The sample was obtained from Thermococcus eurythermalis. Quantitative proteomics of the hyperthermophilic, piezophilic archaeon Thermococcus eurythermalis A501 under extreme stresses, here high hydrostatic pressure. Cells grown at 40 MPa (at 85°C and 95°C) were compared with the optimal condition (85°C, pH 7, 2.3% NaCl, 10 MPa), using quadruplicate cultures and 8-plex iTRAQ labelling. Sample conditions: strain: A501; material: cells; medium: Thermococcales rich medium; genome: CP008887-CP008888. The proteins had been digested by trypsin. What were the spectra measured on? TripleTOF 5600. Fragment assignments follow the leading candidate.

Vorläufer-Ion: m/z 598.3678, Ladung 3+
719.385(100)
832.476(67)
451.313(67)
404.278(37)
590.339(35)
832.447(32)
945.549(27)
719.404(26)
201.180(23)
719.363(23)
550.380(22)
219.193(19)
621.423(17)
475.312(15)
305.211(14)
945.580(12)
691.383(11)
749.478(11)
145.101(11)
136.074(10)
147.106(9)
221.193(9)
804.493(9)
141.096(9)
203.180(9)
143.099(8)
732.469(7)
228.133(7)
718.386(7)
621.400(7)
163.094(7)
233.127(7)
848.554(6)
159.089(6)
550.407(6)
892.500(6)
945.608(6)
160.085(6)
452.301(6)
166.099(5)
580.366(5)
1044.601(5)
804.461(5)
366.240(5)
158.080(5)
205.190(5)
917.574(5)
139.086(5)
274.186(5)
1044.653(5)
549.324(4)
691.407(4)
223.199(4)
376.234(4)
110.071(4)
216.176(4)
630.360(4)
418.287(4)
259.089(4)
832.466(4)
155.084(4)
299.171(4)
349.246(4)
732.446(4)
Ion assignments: 451.313 -> y(1); 550.380 -> y(2); 621.423 -> y(3); 749.478 -> y(4); 848.554 -> y(5); 404.278 -> b(1); 475.312 -> b(2); 590.339 -> b(3); 719.385 -> b(4); 832.476 -> b(5); 945.549 -> b(6); 1044.601 -> b(7); 732.446 -> y(4)-NH3; 691.383 -> a(4); 228.133 -> VQ internal; 299.171 -> VQA internal; 305.211 -> whole tag
Best hit: [iTRAQ8plex]-VADEILVQAVK[iTRAQ8plex] [99%]
Modified residues: an iTRAQ 8-plex tag on the N-terminus and an iTRAQ 8-plex tag on K11; Molecular formula: C67[13C]14H141N19[15N]2O23; Calculated mass: 1792.0920 Da; Bonds covered: 10 of 10; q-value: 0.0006; Protein: Cell division protein FtsZ (ftsZ, A0A097QTS2); Species: Thermococcus eurythermalis; Measured neutral mass: 1792.082 Da; Stretches of unproven order: none